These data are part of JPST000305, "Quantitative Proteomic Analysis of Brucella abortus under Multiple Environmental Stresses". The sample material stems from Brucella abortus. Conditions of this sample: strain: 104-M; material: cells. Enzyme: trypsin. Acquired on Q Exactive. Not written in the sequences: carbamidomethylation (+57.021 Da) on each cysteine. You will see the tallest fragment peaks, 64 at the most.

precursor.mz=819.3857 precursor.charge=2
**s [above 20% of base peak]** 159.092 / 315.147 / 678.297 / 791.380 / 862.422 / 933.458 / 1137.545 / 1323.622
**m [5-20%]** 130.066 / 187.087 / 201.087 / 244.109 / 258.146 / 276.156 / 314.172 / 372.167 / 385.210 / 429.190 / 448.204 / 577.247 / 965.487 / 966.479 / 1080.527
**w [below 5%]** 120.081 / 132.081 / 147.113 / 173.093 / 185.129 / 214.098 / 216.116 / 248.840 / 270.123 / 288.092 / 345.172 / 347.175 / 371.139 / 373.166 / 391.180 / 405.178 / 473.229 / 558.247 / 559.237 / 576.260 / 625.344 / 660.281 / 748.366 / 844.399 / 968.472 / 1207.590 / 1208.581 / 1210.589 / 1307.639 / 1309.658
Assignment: AGWWGFAALTEGDEK
Match confidence: 99%
Mods: none | Monoisotopic mass: 1636.7522 Da | Explained intensity: 75% | Organism: Brucella abortus | Observed mass: 1636.757 Da | Stretches of unproven order: A1-W3
Peaks accounted for: 147.113: y1, 276.156: y2, 391.180: y3, 448.204: y4, 577.247: y5, 678.297: y6, 791.380: y7, 862.422: y8, 933.458: y9, 1080.527: y10, 1137.545: y11, 1323.622: y12, 315.147: b3, 558.247: b5, 258.146: y2-H2O, 559.237: y5-H2O, 660.281: y6-H2O, 844.399: y8-H2O, 185.129: AL internal, 216.116: GW-CO internal, 244.109: GW internal, 345.172: WW-CO internal, 347.175: GFAA internal, 373.166: WW internal, 120.081: immonium F, 159.092: immonium W
Likely also present: AEIALLFEQMVNQPQDAHEIR/3 at m/z 818.08, with 201.087: b2, 314.172: b3, 385.210: b4, 625.344: y5, 965.487: y8, 1207.590: y10